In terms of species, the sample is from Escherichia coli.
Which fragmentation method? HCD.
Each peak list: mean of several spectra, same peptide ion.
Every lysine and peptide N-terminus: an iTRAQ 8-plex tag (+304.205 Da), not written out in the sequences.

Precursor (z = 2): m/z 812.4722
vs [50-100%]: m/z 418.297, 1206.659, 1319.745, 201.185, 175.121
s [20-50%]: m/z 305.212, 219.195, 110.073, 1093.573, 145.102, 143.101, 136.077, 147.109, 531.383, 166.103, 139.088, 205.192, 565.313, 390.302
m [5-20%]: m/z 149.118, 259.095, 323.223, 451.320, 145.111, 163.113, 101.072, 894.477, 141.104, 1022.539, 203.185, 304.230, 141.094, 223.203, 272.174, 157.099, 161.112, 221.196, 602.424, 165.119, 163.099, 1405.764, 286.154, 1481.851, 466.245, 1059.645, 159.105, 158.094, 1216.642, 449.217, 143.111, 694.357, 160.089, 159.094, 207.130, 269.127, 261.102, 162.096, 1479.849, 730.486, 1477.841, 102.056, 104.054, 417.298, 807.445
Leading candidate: ILAQSIEVYQR
Probability correct: 99%
PTMs: only the fixed ones; Elemental formula: C66[13C]7H122N19[15N]O21; Intensity explained: 42%; Bonds covered: 9 of 10
Fragment annotation:
175.121  y1
466.245  y3
565.313  y4
694.357  y5
807.445  y6
894.477  y7
1022.539  y8
1093.573  y9
1206.659  y10
418.297  b1
531.383  b2
602.424  b3
730.486  b4
1059.645  b7
158.094  y1-NH3
286.154  y2-NH3
449.217  y3-NH3
390.302  a1
101.072  imm Q
102.056  imm E
136.077  imm Y
305.212  intact tag